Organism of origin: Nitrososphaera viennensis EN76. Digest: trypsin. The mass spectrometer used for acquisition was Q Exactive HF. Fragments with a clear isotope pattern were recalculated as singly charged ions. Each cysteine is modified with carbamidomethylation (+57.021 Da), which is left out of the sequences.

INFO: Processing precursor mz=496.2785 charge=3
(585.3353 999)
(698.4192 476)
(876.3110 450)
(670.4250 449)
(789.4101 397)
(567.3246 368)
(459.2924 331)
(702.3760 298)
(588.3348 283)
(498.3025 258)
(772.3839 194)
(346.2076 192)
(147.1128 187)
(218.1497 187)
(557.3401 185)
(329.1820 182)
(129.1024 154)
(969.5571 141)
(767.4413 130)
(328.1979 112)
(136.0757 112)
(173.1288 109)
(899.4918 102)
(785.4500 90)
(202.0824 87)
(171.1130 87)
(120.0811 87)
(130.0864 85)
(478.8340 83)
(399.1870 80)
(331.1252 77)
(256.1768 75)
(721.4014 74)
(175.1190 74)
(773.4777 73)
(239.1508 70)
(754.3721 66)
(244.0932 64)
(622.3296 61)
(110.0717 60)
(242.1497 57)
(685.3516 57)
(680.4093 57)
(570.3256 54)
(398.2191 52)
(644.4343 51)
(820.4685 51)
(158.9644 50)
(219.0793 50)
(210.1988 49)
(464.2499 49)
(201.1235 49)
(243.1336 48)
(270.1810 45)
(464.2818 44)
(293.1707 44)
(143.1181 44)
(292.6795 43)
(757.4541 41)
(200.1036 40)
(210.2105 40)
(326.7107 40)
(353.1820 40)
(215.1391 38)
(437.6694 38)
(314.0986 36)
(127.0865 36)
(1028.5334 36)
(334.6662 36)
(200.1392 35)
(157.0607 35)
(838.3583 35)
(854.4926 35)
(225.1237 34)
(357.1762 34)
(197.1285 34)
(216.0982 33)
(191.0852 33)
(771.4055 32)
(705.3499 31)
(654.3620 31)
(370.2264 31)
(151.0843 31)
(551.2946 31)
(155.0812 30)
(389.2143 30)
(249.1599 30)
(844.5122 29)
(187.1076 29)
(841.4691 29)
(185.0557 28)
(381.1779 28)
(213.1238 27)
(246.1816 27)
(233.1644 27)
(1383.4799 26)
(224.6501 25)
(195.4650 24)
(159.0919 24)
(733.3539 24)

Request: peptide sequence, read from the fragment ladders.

In neutral form, the 3+ precursor at m/z 496.2785 has a mass of 1485.814 Da.

For the y series, read from the C-terminus and start from water plus a proton (19.018):
y1 147.1128: +128.0950 = K
y2 218.1497: +71.0369 = A
y3 346.2076: +128.0579 = Q
y4 459.2924: +113.0848 = L/I
y5 588.3348: +129.0424 = E
y6 702.3760: +114.0412 = N
y7 789.4101: +87.0341 = S
Whole peptide (MH+) minus the last y ion: 697.41 = a stretch that the mass alone does not identify

b ladder as read from the N-terminus, with a proton (1.007) as the base:
b2 256.1768: +255.1695 = possibly R + V
b4 498.3025: +242.1257 = possibly E + L/I, or K + N
b5 585.3353: +87.0328 = S
b6 698.4192: +113.0839 = L/I
b7 785.4500: +87.0308 = S
b8 899.4918: +114.0418 = N
b9 1028.5334: +129.0416 = E

Partial sequence: [255.1695][242.1257]SLSNELQAK. Leu and Ile weigh the same, so both are written L.

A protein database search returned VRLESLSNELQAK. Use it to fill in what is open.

255.1695: VR, 255.170 by calculation
242.1257: LE, 242.127 by calculation
The peptide's calculated mass is 1485.815 Da.

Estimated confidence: 99%
Interpreted peaks: 147.1128 (y1) | 218.1497 (y2) | 346.2076 (y3) | 459.2924 (y4) | 588.3348 (y5) | 702.3760 (y6) | 789.4101 (y7) | 256.1768 (b2) | 498.3025 (b4) | 585.3353 (b5) | 293.1707 (b5 2+) | 698.4192 (b6) | 785.4500 (b7) | 899.4918 (b8) | 1028.5334 (b9) | 129.1024 (y1-H2O) | 130.0864 (y1-NH3) | 200.1392 (y2-H2O) | 201.1235 (y2-NH3) | 328.1979 (y3-H2O) | 329.1820 (y3-NH3) | 570.3256 (y5-H2O) | 685.3516 (y6-NH3) | 771.4055 (y7-H2O) | 772.3839 (y7-NH3) | 239.1508 (b2-NH3) | 567.3246 (b5-H2O) | 680.4093 (b6-H2O) | 767.4413 (b7-H2O) | 557.3401 (a5) | 670.4250 (a6) | 757.4541 (a7) | 200.1036 (int(QA)) | 202.0824 (int(SN)) | 215.1391 (int(LE-CO)) | 216.0982 (int(NE-CO)) | 225.1237 (int(LE-H2O)) | 242.1497 (int(LQ)) | 243.1336 (int(LE)) | 244.0932 (int(NE)) | 331.1252 (int(SNE)) | 357.1762 (int(NEL))